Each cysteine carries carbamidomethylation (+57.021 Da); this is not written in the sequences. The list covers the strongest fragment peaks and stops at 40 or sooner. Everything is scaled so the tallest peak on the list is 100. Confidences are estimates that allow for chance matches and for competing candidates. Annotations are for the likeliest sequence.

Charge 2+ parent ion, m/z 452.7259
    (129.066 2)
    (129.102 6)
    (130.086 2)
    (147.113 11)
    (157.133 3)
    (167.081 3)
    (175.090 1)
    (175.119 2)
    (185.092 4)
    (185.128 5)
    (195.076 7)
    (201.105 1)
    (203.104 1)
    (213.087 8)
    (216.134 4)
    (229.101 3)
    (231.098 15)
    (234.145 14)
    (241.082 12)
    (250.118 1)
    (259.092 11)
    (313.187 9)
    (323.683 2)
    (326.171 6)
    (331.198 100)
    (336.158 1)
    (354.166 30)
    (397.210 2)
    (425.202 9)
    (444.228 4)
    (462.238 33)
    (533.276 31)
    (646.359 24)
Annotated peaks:
| m/z | ion |
|---|---|
| 129.102 | y1-H2O |
| 130.086 | y1-NH3 |
| 147.113 | y1 |
| 157.133 | int LA-CO |
| 167.081 | int PS-H2O |
| 185.092 | int PS |
| 185.128 | int LA |
| 201.105 | int MP-CO |
| 216.134 | y2-H2O |
| 229.101 | int MP |
| 231.098 | a2 |
| 234.145 | y2 |
| 241.082 | b2-H2O |
| 259.092 | b2 |
| 313.187 | y3-H2O |
| 323.683 | y6++ |
| 331.198 | y3 |
| 354.166 | b3-H2O |
| 425.202 | b4-H2O |
| 444.228 | y4-H2O |
| 462.238 | y4 |
| 533.276 | y5 |
| 646.359 | y6 |
Assignment: EELAMPSK
Certainty: confident, 99%
Elemental formula: C38H65N9O14S; Error: +0.1 ppm; Bond coverage: 6 of 7; Source protein: Mitochondrial intermembrane space import and assembly protein 40 (LOC113506197, A0A7E5WVH7); Residues: 23-30; Taxon: Trichoplusia ni; Order taken from the database: none

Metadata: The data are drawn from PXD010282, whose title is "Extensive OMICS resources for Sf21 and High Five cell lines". The study covers Spodoptera frugiperda and Trichoplusia ni. Sample conditions: strain: High Five; material: cells; extract: tryptic peptides, high pH reversed-phase prefractionated; method: MaxQuant Andromeda peak list, HCD FTMS. Digest: trypsin. Fragments with a clear isotope pattern were recalculated as singly charged ions.